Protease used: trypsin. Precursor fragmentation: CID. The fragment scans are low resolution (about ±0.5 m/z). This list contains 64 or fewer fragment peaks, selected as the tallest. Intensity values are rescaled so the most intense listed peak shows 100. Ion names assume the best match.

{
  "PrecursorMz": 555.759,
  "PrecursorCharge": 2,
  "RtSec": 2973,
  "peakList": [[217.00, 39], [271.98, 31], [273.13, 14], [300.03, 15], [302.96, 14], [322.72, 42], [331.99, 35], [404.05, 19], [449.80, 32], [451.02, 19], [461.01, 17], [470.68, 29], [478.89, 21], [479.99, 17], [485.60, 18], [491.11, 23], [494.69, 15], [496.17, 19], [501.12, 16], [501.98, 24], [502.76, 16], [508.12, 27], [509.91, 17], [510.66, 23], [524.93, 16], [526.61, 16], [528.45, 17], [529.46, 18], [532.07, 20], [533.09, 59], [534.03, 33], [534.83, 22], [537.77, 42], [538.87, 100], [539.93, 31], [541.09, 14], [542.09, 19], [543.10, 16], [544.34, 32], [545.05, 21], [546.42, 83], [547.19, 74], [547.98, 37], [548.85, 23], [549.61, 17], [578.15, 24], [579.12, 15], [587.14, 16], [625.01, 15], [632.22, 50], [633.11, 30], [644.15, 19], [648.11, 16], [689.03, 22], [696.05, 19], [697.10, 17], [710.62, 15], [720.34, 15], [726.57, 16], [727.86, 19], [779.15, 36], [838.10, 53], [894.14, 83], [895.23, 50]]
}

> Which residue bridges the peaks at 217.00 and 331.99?
Observed difference: 114.99. Matching residue: aspartate (D). Residue mass: 115.03.

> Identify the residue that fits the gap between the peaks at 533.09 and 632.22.
Observed 99.13, residue mass 99.07, matched to valine (V).

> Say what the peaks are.
894.14 = y7; 546.42 = precursor-H2O^2; 533.09 = y4; 632.22 = y5; 895.23 = y7 iso1; 217.00 = b2; 779.15 = y6; 331.99 = b3; 578.15 = b5; 404.05 = y3; 461.01 = b4-H2O

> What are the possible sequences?
TDDFVEWAK
Estimated confidence: 0.99

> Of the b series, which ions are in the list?
b2, b3 and b5.

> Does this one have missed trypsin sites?
The peptide contains none.

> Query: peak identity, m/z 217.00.
Peak at m/z 217.00, assigned b2: the first 2 residues (TD), charge 1+.